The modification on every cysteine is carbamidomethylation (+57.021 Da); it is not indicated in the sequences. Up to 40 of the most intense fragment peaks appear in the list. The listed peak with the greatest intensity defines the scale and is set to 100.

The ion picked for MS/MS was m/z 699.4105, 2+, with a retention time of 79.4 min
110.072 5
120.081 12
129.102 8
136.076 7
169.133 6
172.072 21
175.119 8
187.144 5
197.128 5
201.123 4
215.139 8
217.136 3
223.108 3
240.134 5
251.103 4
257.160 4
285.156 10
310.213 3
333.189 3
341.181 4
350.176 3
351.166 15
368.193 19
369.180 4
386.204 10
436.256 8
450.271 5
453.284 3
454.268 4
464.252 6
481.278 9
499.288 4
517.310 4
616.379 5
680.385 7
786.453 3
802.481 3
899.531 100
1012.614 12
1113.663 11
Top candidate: GNLTLPSVVALSAR
Match confidence: 0.99
PTMs: none
Chemical formula: C61H108N18O19
Monoisotopic mass: 1396.8038 Da
Matched intensity: 71%
Cleavages seen: 9 of 13
Neutral mass: 1396.806 Da
Order not shown by the fragments: G1-N2, S7-V8, A10-L11, S12-A13
Identified fragments: 899.531 = y9; 172.072 = b2; 368.193 = b4-H2O; 1012.614 = y10; 1113.663 = y11; 285.156 = b3; 386.204 = b4; 481.278 = b5-H2O; 215.139 = internal LT; 175.119 = y1; 450.271 = y9++; 616.379 = y6; 197.128 = internal LT-H2O; 187.144 = internal LT-CO; 454.268 = internal PSVVA; 201.123 = internal LS; 517.310 = y5; 499.288 = b5; 369.180 = b4-NH3; 257.160 = a3; 802.481 = y8; 333.189 = y3

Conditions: The sample was taken from Myxococcus xanthus DK 1622. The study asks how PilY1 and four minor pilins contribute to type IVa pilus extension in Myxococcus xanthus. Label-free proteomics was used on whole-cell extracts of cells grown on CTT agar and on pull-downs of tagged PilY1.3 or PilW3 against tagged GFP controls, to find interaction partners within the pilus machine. The sample: strain: DK1622 derivative. Protease for the digest: trypsin. The measurements were made on Q Exactive.